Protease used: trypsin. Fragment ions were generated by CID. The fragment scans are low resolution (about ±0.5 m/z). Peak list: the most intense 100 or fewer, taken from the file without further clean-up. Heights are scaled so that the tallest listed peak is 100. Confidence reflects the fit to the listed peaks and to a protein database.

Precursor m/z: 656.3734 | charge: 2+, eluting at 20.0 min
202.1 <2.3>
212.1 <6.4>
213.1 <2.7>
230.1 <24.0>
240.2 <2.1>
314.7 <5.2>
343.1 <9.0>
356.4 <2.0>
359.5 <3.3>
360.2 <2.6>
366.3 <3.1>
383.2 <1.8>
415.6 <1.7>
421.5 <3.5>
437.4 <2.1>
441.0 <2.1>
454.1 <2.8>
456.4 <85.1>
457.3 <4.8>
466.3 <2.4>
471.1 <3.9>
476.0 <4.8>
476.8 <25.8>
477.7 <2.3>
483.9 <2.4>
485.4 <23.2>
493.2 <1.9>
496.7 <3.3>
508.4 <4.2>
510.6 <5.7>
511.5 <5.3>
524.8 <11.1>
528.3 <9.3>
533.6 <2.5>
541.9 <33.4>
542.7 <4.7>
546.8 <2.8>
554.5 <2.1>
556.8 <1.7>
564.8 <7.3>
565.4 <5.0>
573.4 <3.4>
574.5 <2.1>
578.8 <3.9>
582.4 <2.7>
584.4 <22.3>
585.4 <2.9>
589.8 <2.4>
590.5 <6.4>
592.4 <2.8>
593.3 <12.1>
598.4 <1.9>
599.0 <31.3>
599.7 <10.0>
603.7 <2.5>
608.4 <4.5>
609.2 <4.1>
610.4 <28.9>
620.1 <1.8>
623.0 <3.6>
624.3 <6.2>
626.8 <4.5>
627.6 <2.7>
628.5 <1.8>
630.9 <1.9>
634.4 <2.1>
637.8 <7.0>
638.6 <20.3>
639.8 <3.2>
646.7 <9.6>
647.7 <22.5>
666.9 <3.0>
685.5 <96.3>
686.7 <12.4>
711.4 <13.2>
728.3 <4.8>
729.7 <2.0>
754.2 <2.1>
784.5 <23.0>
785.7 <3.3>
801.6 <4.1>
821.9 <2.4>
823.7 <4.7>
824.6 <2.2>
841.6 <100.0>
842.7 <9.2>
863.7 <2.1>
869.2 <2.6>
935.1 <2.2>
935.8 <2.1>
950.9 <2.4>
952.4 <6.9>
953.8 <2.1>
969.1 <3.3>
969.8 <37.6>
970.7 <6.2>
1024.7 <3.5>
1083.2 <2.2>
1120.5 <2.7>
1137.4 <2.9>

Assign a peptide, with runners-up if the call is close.
DNIQGVTKPAIR (confidence 99%)

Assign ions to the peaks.
456.4 y4 | 584.4 y5 | 685.5 y6 | 784.5 y7 | 841.6 y8 | 969.8 y9 | 485.4 y9++ | 541.9 y10++ | 599.0 y11++ | 230.1 b2 | 343.1 b3 | 528.3 b5 | 1024.7 b10 | 212.1 b2-H2O | 454.1 b4-NH3 | 610.4 b6-NH3 | 711.4 b7-NH3 | 202.1 a2 | 647.7 prec-H2O++ | 457.3 y4 iso1 | 585.4 y5 iso1 | 842.7 y8 iso1 | 970.7 y9 iso1

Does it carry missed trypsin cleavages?
It has none.